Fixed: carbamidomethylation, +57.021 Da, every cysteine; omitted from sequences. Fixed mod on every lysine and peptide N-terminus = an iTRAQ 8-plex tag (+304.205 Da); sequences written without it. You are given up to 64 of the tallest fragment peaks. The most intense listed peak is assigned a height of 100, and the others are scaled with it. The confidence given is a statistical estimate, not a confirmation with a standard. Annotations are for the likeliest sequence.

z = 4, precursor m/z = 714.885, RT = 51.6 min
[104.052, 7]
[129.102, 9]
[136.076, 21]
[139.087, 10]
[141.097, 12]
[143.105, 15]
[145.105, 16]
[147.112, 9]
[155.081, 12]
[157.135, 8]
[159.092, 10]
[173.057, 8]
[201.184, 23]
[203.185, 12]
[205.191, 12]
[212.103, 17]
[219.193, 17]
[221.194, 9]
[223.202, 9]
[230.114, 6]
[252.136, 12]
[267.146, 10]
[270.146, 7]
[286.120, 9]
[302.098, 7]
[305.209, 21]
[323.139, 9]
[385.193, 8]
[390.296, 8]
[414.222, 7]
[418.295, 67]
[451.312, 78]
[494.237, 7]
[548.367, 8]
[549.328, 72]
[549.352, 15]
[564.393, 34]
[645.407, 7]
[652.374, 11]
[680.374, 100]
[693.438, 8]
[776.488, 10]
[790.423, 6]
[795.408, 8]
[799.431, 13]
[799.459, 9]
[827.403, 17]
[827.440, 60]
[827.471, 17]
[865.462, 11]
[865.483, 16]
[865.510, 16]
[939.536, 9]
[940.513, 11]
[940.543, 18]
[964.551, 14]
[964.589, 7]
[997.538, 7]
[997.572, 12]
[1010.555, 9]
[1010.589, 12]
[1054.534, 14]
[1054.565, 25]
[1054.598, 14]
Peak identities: 451.312 is y1 +K, 564.393 is y2 +L, 693.438 is y3 +E, 865.483 is y5 +GD, 964.551 is y6 +V, 418.295 is b1 +I, 549.328 is b2 +M, 680.374 is b3 +M, 827.440 is b4 +F, 940.513 is b5 +I, 997.538 is b6 +G, 1054.565 is b7 +G, 390.296 is a1, 652.374 is a3, 155.081 is int. GP, 212.103 is int. GGP, 286.120 is int. PGM, 104.052 is Imm-M, 305.209 is cleaved tag
Proposed sequence: IMMFIGGPATQGPGMVVGDELK
Assignment confidence: 99%
Close rivals: none
PTMs: only the fixed ones
Elemental formula: C113[13C]14H210N30[15N]2O35S3
Calculated mass: 2855.5209 Da
Bonds covered: 12 of 21
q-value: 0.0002
Protein match: Protein transport protein SEC23 (SEC23A, A0ABI7X7P2)
Position in protein: 286-307
Taxon: Felis catus
Neutral mass: 2855.511 Da
Residues whose order the peaks leave open: P8-V16, G18-D19

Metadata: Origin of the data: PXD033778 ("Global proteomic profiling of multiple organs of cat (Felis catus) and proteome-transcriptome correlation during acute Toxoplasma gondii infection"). The biological material was derived from Felis catus. Conditions of this sample: time: 7 days post-infection. Digest: trypsin. Analysis was carried out on TripleTOF 5600.